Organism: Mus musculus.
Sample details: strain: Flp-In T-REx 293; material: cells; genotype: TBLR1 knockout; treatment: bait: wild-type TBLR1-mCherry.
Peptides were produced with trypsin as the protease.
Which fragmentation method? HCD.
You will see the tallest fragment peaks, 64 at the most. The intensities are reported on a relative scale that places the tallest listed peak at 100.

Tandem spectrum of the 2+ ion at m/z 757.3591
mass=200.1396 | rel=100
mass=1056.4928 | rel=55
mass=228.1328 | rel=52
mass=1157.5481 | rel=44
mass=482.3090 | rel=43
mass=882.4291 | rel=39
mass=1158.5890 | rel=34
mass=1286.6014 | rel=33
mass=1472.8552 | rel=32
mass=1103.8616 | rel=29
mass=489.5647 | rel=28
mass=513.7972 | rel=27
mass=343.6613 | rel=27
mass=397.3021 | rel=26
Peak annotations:
| m/z | ion |
|---|---|
| 882.4291 | y8 |
| 1056.4928 | y10 +SS |
| 1157.5481 | y11 +T |
| 1286.6014 | y12 +E |
| 228.1328 | b2 +NL |
| 200.1396 | a2 |
Proposed sequence: NLETSSAFQSSSQK
Est. probability: 0.90
Runners-up: none close
Formula: C62H100N18O26
Monoisotopic mass: 1512.7056 Da
Error: -1.3 ppm
Bond coverage: 4 of 13
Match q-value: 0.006
Protein match: Zinc finger protein 281 (Znf281, Q99LI5)
Taxon: Mus musculus
Order not shown by the fragments: N1-L2, A7-K14